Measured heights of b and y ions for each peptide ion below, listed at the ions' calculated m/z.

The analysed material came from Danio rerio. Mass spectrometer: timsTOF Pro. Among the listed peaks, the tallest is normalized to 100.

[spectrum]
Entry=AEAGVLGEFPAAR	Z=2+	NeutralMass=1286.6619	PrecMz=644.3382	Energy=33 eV
'201.087','1' b2
'246.156','1' y2
'272.124','1' b3
'317.193','1' y3
'329.146','16' b4
'414.246','14' y4
'428.214','6' b5
'541.298','3' b6
'561.314','7' y5
'598.320','2' b7
'690.357','9' y6
'727.362','2' b8
'747.378','100' y7
'860.462','81' y8
'874.430','1' b9
'959.531','5' y9
'971.483','1' b10
'1016.552','4' y10
'1042.520','1' b11
'1087.589','5' y11
'1113.557','1' b12
'1216.632','1' y12

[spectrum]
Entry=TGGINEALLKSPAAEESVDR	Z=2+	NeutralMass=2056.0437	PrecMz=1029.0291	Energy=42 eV
'329.182','71' b4
'443.225','14' b5
'476.246','14' y4
'572.267','76' b6
'605.289','98' y5
'643.305','86' b7
'734.332','56' y6
'756.389','64' b8
'869.473','94' b9
'973.458','86' y9
'997.568','61' b10
'1060.491','100' y10
'1084.600','32' b11
'1181.652','17' b12
'1188.585','15' y11
'1301.670','35' y12
'1414.754','56' y13

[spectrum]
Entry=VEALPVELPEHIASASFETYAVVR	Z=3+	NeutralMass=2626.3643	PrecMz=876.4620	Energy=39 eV
'229.118','12' b2
'274.187','4' y2
'300.155','26' b3
'373.256','5' y3
'413.239','22' b4
'444.293','3' y4
'510.292','10' b5
'536.277','1' y9^2
'571.796','4' y10^2
'607.356','10' y5
'607.824','4' b11^2
'609.361','5' b6
'699.885','2' b13^2
'707.372','3' y13^2
'708.404','12' y6
'738.403','6' b7
'743.401','4' b14^2
'775.902','8' y14^2
'822.436','3' b16^2
'837.446','11' y7
'840.423','4' y15^2
'851.487','3' b8
'888.949','24' y16^2
'945.491','11' y17^2
'948.540','1' b9
'984.515','2' y8
'1010.013','13' y18^2
'1011.015','5' b19^2
'1059.547','6' y19^2
'1071.547','9' y9
'1108.073','100' y20^2
'1142.584','1' y10
'1164.615','8' y21^2
'1200.134','9' y22^2
'1214.642','4' b11
'1229.616','4' y11
'1264.655','5' y23^2
'1300.653','4' y12
'1413.737','1' y13

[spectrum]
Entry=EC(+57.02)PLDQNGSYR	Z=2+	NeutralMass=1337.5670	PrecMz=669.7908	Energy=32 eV
'290.081','66' b2
'338.182','73' y2
'482.236','100' y4
'500.217','67' b4
'596.279','31' y5
'724.337','71' y6
'839.364','46' y7
'857.346','29' b7
'952.448','27' y8
'1049.501','13' y9